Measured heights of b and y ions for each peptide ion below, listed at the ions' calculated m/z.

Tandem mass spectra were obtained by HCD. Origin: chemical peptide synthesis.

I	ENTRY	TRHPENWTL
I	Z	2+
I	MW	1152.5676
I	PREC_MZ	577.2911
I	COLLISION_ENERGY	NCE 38
      m/z intensity Annotation
=============================
  132.102       120        y1
  233.150       200        y2
  258.156       370        b2
  311.159       230      b5^2
  368.180       380      b6^2
  395.215       619        b3
  461.220        70      b7^2
  492.268        30        b4
  621.310       380        b5
  735.353       999        b6
  921.433        80        b7
 1022.480        10        b8
$$$$

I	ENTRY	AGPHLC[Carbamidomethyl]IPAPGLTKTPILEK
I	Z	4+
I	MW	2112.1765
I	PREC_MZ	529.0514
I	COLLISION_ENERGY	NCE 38
      m/z intensity Annotation
=============================
  129.066        70        b2
  147.113       280        y1
  226.119        40        b3
  276.155       180        y2
  300.192        50      y5^2
  318.650       110      b6^2
  363.178       140        b4
  389.239       230        y3
  455.610        10     y13^3
  465.287        40      y8^2
  476.262       270        b5
  502.324        60        y4
  521.829        50      y9^2
  550.340       140     y10^2
  598.866       879     y11^2
  599.376       999        y5
  634.385       140     y12^2
  636.292       799        b6
  682.911        70     y13^2
  700.424       260        y6
  749.376       290        b7
  828.519       130        y7
  929.567       250        y8
 1042.651        40        y9
 1099.672       120       y10
 1196.725       120       y11
$$$$

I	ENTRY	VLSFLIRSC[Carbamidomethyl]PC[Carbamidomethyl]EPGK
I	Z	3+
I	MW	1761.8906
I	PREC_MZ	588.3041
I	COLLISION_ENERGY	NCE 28
      m/z intensity Annotation
=============================
  147.113        20        y1
  213.160       130        b2
  300.192        20        b3
  301.187       170        y3
  545.742        10      y9^2
  602.284        60     y10^2
  658.826        90     y11^2
  687.313        40        y6
  732.360       130     y12^2
  775.876       999     y13^2
  832.418       180     y14^2
$$$$

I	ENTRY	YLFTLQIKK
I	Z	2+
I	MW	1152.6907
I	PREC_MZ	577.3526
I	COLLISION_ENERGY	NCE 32
      m/z intensity Annotation
=============================
  147.113        80        y1
  275.208       115        y2
  277.155       413        b2
  388.292        80        y3
  424.223        34        b3
  439.279       172      y7^2
  495.821        92      y8^2
  516.350        80        y4
  525.271        23        b4
  629.434       149        y5
  730.482       344        y6
  877.551       999        y7
  990.635       115        y8
$$$$

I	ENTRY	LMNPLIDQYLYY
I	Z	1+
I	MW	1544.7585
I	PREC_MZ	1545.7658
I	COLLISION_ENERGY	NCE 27
      m/z intensity Annotation
=============================
  345.145        40        y2
  359.175       150        b3
  456.228       190        b4
  569.312       430        b5
  682.396       529        b6
  797.423       220        b7
  925.481       430        b8
 1088.544       999        b9
 1187.598       290        y9
 1201.629       320       b10
 1364.692       130       b11
$$$$

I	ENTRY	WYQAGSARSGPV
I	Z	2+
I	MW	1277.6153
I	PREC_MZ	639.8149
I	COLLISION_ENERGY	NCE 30
      m/z intensity Annotation
=============================
  118.086        40        y1
  215.139       210        y2
  350.150       290        b2
  478.208       220        b3
  549.246        60        b4
  586.331       110        y6
  673.363       100        y7
  730.384       709        y8
  801.421       999        y9
  920.437        60        b8
  929.480       869       y10
 1092.543       200       y11
$$$$

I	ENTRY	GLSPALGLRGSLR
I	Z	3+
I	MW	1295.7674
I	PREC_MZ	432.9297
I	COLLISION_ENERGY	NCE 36
      m/z intensity Annotation
=============================
  171.113       310        b2
  175.119       340        y1
  258.145        60        b3
  288.203        30        y2
  294.682        10      y5^2
  351.224        20      y6^2
  375.235        20        y3
  379.735       200      y7^2
  426.235        10        b5
  432.257       160        y4
  433.266        40      b9^2
  436.277       500      y8^2
  471.796       999      y9^2
  520.322       989     y10^2
  563.838       749     y11^2
  758.463        20        y7
  865.525        30        b9
  871.547        10        y8
$$$$

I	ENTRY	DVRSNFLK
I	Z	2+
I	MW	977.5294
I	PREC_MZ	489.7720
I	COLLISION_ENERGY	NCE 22
      m/z intensity Annotation
=============================
  147.113       180        y1
  260.197        50        y2
  360.177        40      b6^2
  371.204        10        b3
  432.259       999      y7^2
  572.279        40        b5
  608.340        10        y5
  719.347       230        b6
  832.431       300        b7
$$$$

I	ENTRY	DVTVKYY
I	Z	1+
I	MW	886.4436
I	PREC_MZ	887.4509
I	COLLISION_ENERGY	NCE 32
      m/z intensity Annotation
=============================
  182.081        13        y1
  215.103       392        b2
  316.150       999        b3
  345.145       139        y2
  415.219       152        b4
  473.239       493        y3
  543.314        25        b5
  572.308        63        y4
  673.356        25        y5
  706.377       379        b6
$$$$

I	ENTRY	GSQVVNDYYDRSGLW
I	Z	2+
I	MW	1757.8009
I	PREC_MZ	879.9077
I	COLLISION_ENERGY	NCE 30
      m/z intensity Annotation
=============================
  145.061        76        b2
  205.097       391        y1
  273.119       815        b3
  318.181       109        y2
  372.188       999        b4
  471.256       163        b5
  618.336       271        y5
  733.363       250        y6
  896.426       402        y7
 1059.489       532        y8
 1174.516       326        y9
 1288.559       847       y10
 1297.581        76       b11
 1387.628       532       y11
 1441.634        65       b13
 1486.696       119       y12
$$$$

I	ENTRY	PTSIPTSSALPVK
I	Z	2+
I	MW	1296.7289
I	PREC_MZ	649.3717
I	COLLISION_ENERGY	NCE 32
      m/z intensity Annotation
=============================
  147.113        40        y1
  199.108       170        b2
  246.181        10        y2
  286.140       290        b3
  343.234       260        y3
  399.224        80        b4
  450.263        70      y9^2
  456.318        50        y4
  614.387        20        y6
  701.419        40        y7
  802.467        40        y8
  899.520       999        y9
  955.509        10       b10
 1012.604        40       y10
 1099.636       160       y11
 1200.683        60       y12
$$$$

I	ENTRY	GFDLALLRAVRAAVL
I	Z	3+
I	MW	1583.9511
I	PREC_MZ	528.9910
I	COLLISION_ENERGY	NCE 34
      m/z intensity Annotation
=============================
  132.102        30        y1
  205.097       100        b2
  231.170        10        y2
  320.124        90        b3
  428.280        20      y8^2
  484.822        30      y9^2
  529.346        60        y5
  541.364        80     y10^2
  576.882       320     y11^2
  633.424       360     y12^2
  677.901        20     b13^2
  690.938       999     y13^2
  699.451        30        y7
  727.436        20     b14^2
$$$$

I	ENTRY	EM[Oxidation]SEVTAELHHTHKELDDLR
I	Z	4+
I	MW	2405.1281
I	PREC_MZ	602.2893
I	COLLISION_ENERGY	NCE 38
      m/z intensity Annotation
=============================
  175.119       290        y1
  277.085        30        b2
  288.203       999        y2
  403.230       230        y3
  444.743        40      y7^2
  513.272        90      y8^2
  518.257        90        y4
  563.796        30      y9^2
  571.960        40     y14^3
  605.643       110     y15^3
  631.341       250        y5
  632.326       280     y10^2
  700.855       230     y11^2
  757.397       180     y12^2
  760.384       320        y6
  821.918        90     y13^2
  857.437       160     y14^2
  888.479       240        y7
  907.961       180     y15^2
  957.495        50     y16^2
 1025.537       160        y8
 1126.585       240        y9
 1263.644       150       y10
$$$$

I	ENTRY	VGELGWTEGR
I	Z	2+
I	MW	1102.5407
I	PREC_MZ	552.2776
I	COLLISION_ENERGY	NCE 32
      m/z intensity Annotation
=============================
  157.097       220        b2
  175.119        20        y1
  232.140       110        y2
  286.140       420        b3
  324.659        10      y5^2
  361.183        60        y3
  399.224        40        b4
  409.711        20      y7^2
  456.245        10        b5
  462.231       300        y4
  648.310       250        y5
  705.331       999        y6
  818.416       370        y7
  947.458        90        y8
 1004.480       320        y9
$$$$